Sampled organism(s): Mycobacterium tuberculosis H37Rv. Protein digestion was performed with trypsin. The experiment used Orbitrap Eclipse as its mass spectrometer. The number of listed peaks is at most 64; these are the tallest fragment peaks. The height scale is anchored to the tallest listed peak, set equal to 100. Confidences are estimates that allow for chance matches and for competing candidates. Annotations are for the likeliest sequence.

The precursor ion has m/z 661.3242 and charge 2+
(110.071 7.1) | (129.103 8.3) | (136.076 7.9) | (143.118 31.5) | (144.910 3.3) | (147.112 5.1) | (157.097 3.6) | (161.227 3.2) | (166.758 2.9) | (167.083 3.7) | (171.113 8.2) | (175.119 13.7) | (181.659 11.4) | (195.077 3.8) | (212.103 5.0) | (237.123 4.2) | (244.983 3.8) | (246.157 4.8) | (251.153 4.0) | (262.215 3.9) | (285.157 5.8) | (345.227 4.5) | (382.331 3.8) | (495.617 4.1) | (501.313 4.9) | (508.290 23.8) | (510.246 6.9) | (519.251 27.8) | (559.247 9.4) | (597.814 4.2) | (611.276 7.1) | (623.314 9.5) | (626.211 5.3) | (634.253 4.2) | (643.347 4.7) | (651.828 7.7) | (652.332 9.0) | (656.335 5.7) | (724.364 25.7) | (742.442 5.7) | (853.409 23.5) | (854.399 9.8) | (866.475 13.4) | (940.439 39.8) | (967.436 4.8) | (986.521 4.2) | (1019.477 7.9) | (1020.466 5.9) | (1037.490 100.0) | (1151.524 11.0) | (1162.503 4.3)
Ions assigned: 136.08 -> imm Y | 143.12 -> a2 | 171.11 -> b2 | 175.12 -> y1 | 212.10 -> int. NP | 246.16 -> y2 | 285.16 -> b3 | 345.23 -> y3 | 508.29 -> y4 | 510.25 -> y9-18^2 | 519.25 -> y9^2 | 623.31 -> y5 | 724.36 -> y6 | 853.41 -> y7 | 940.44 -> y8 | 1019.48 -> y9-18 | 1020.47 -> y9-17 | 1037.49 -> y9 | 1151.52 -> y10
Peptide: GLNPSETDYVAR
How sure: confident, 99%
Chemical formula: C56H88N16O21
Theoretical neutral mass: 1320.6310 Da
Precursor error: +2.2 ppm
Bond coverage: 10 of 11
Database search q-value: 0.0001
From protein: Hypothetical arginine and alanine rich protein (Rv2802c, P71649)
Order taken from the database: G1-L2